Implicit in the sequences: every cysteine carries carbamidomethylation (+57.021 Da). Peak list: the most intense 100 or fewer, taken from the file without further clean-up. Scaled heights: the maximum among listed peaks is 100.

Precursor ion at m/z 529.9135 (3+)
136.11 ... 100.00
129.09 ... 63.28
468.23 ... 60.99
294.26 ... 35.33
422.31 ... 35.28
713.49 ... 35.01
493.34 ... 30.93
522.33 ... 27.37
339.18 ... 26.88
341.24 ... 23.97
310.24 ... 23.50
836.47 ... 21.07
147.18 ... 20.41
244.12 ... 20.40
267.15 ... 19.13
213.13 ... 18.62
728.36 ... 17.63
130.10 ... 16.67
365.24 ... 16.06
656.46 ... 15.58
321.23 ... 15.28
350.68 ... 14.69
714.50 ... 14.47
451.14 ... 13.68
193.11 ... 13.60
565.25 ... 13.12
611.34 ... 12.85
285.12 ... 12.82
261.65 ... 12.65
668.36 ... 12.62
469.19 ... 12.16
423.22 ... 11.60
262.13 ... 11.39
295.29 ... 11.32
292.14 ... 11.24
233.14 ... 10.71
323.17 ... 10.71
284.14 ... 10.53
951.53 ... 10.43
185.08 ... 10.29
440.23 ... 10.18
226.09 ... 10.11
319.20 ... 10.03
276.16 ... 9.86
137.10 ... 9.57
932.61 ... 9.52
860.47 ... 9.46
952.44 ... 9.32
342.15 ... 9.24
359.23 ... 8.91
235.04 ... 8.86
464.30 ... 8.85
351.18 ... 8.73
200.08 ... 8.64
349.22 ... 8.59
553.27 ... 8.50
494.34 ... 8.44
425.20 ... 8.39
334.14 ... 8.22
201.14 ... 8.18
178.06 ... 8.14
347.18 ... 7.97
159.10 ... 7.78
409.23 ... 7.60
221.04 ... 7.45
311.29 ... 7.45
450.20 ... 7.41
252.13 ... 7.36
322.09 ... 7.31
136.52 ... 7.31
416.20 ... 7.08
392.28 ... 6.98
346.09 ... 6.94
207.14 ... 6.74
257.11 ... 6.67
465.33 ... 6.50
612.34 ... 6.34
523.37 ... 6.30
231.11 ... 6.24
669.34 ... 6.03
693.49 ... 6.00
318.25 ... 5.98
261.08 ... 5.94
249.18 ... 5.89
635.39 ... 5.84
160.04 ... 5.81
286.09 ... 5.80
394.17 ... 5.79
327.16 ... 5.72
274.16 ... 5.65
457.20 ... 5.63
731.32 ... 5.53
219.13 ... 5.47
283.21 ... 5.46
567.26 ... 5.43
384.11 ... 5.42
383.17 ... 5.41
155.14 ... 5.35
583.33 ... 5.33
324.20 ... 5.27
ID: SNHEPYFGYAGAFK
Match confidence: 99%
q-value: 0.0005 | Measured neutral mass: 1586.719 Da | Termini: one end was not made by the enzyme
Assignments: y1 147.18, y2 294.26, y3 365.24, y4 422.31, y5 493.34, y6 656.46, y7 713.49, y8 860.47, b3 339.18, b4 468.23, b5 565.25, b5 2+ 283.21, b6 728.36, y1-H2O 129.09, b2-NH3 185.08, b3-H2O 321.23, b4-H2O 450.20, a4 440.23, imm(Y) 136.11, y4 isotope 423.22, b4 isotope 469.19, y5 isotope 494.34, y7 isotope 714.50

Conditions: For digestion, trypsin was used. Fragmented using HCD. MS2 resolution: low (0.5 m/z tolerance).